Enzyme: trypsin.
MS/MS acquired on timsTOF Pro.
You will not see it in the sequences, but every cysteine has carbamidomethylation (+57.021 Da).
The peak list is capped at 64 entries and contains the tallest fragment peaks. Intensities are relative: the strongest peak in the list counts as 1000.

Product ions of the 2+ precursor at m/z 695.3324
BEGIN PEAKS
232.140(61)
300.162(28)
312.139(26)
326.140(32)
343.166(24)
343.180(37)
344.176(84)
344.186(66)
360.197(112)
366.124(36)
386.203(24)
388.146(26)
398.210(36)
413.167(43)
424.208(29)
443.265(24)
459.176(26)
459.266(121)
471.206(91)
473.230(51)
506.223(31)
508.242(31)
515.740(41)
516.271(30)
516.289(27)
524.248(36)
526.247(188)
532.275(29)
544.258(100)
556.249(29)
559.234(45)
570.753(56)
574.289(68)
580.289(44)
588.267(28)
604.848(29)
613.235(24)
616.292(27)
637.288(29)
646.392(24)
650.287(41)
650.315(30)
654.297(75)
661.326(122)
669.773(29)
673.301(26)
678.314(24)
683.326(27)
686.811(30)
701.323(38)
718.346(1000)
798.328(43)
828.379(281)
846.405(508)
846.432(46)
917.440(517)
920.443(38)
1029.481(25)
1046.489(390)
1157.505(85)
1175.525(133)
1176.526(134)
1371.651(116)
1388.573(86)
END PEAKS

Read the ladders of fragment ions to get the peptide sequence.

The precursor at m/z 695.3324, charge 2+, has a neutral mass of 1388.650 Da.

Start at 19.018 (water plus a proton) and follow the y series from the C-terminus:
y2 232.140: +213.122 = maybe G + R, or N + V; order not shown
y3 360.197: +128.057 = Q
y4 459.266: +99.069 = V
y5 574.289: +115.023 = D
y6 661.326: +87.037 = S
y7 718.346: +57.020 = G
y8 846.405: +128.059 = Q
y9 917.440: +71.035 = A
y10 1046.489: +129.049 = E
y11 1175.525: +129.036 = E
What remains between the final y ion and the whole peptide (MH+)? 214.13 = maybe L/I + T; order not shown

With a proton (1.007) as the starting point, the b ladder from the N-terminus reads:
b? 344.186: +343.179 = an unresolved gap
b? 544.258: +200.072 = maybe A + E; order not shown

Combined: (214.13 Da)EEAQGSDVQ(213.122 Da). These steps give only the mass of each gap.

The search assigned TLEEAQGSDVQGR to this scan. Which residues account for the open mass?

214.13: TL, 214.132 by calculation
213.122: GR, 213.123 by calculation
The whole peptide comes to 1388.653 Da, against 1388.650 measured.

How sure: secure, 99%
Peak annotations: {"232.140": "y2", "344.186": "b3", "360.197": "y3", "388.146": "QGSD internal", "459.266": "y4", "526.247": "b5-H2O", "544.258": "b5", "574.289": "y5", "588.267": "y11(2+)", "661.326": "y6", "686.811": "precursor-NH3(2+)", "701.323": "y7-NH3", "718.346": "y7", "846.405": "y8", "917.440": "y9", "1046.489": "y10", "1157.505": "y11-H2O", "1175.525": "y11", "1176.526": "y11 isotope"}